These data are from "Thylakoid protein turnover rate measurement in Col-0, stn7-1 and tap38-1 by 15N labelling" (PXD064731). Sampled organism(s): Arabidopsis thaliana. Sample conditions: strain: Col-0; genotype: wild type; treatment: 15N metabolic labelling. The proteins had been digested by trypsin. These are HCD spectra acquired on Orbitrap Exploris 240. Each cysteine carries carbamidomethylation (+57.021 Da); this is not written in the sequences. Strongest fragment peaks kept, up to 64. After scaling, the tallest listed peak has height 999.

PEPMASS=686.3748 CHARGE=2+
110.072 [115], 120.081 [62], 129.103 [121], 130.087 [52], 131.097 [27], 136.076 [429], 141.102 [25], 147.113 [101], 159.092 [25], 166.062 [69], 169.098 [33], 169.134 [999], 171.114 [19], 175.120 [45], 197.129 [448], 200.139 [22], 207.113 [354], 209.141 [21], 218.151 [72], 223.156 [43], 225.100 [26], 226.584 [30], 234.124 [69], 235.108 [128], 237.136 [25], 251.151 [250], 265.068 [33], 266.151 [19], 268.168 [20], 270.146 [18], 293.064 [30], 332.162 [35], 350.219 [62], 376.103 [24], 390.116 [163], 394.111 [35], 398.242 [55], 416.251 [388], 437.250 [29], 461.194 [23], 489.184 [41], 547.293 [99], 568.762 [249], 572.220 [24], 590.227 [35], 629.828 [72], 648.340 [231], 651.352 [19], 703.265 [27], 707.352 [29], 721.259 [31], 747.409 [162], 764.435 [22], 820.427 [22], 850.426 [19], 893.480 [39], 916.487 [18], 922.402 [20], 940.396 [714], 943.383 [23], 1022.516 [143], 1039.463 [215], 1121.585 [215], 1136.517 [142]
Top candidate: LHVEELVDVYR, 99%
Modified residues: none
Molecular formula: C62H98N16O19
Calculated mass: 1370.7194 Da
Measured neutral mass: 1370.735 Da
Residues the ladder does not order: V7-D8, V9-Y10
Fragment ions: 175.12 (y1); 437.25 (y3); 651.35 (y5); 764.44 (y6); 893.48 (y7); 1022.52 (y8); 1121.59 (y9); 629.83 (y10²⁺); 251.15 (b2); 350.22 (b3); 747.41 (y6-NH3); 223.16 (a2); 110.07 (immonium H); 136.08 (immonium Y)